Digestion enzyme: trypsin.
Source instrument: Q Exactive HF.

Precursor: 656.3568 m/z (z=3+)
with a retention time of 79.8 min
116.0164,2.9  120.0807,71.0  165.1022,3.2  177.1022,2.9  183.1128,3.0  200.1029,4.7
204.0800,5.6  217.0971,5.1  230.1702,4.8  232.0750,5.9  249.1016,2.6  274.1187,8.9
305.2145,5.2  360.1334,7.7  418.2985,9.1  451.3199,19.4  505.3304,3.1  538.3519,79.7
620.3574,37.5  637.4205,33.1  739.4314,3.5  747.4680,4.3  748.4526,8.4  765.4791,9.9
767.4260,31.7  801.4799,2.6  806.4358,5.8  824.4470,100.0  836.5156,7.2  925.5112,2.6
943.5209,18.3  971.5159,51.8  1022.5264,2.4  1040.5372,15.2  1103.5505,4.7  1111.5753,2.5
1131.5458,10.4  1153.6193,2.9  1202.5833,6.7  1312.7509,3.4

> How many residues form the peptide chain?
Its length is 12 residues.

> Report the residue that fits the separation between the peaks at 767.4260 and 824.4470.
Gap of 57.0210 observed, consistent with residue mass 57.0215 for glycine (G).

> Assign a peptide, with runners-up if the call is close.
[TMTpro]-LSDFGFC[Carbamidomethyl]AQVSK[TMTpro] (0.99)

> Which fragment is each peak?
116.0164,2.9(?)  120.0807,71.0(Imm-F)  165.1022,3.2(?)  177.1022,2.9(?)  183.1128,3.0(?)  200.1029,4.7(int. AQ)
204.0800,5.6(int. C[Carbamidomethyl]A-CO)  217.0971,5.1(?)  230.1702,4.8(?)  232.0750,5.9(int. C[Carbamidomethyl]A)  249.1016,2.6(?)  274.1187,8.9(?)
305.2145,5.2(cleaved tag)  360.1334,7.7(int. C[Carbamidomethyl]AQ)  418.2985,9.1(b(1))  451.3199,19.4(y(1))  505.3304,3.1(b(2))  538.3519,79.7(y(2))
620.3574,37.5(b(3))  637.4205,33.1(y(3))  739.4314,3.5(a(4))  747.4680,4.3(y(4)-H2O)  748.4526,8.4(y(4)-NH3)  765.4791,9.9(y(4))
767.4260,31.7(b(4))  801.4799,2.6(?)  806.4358,5.8(b(5)-H2O)  824.4470,100.0(b(5))  836.5156,7.2(y(5))  925.5112,2.6(?)
943.5209,18.3(a(6))  971.5159,51.8(b(6))  1022.5264,2.4(?)  1040.5372,15.2(?)  1103.5505,4.7(a(7))  1111.5753,2.5(?)
1131.5458,10.4(b(7))  1153.6193,2.9(?)  1202.5833,6.7(b(8))  1312.7509,3.4(?)

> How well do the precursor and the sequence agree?
The m/z calculates to 656.3566, so the error is +0.3 ppm.